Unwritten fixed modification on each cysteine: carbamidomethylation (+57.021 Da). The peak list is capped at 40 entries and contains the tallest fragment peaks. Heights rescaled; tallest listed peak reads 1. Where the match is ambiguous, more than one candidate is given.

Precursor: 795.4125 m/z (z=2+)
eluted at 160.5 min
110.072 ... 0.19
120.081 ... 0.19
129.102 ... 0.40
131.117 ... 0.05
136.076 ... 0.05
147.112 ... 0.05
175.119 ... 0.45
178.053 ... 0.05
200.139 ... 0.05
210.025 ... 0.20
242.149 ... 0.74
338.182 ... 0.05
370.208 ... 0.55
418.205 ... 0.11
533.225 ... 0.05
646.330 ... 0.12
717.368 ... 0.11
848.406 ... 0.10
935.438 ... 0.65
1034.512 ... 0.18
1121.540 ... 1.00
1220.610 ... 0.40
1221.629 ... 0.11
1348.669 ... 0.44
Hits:
#1 IQQVSVSMAGVWER (0.90)
Molecular formula: C69H112N20O21S | Mass error: +4.6 ppm | From protein: Protease involved in Microcin B17 maturation and in sensitivity to the DNA gyrase inhibitor LetD (tldD, Q88PB0) | Taxon: Pseudomonas putida | Observed mass: 1588.810 Da | Stretches of unproven order: I1-Q2, G10-E13
Marked peaks: 175.12 [y1]; 242.15 [b2]; 370.21 [b3]; 646.33 [y5]; 717.37 [y6]; 848.41 [y7]; 935.44 [y8]; 1034.51 [y9]; 1121.54 [y10]; 1220.61 [y11]; 1348.67 [y12]

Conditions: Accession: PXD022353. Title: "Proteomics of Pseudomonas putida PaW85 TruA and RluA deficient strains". The biological source of the sample is Pseudomonas putida KT2440. Conditions of this sample: strain: PaW85 (KT2440 isogenic); material: whole cells; genotype: rluA deletion; medium: M9 glucose + casamino acids; time: mid-log phase. Digestion of the proteins employed trypsin. Acquisition was done on LTQ Orbitrap XL.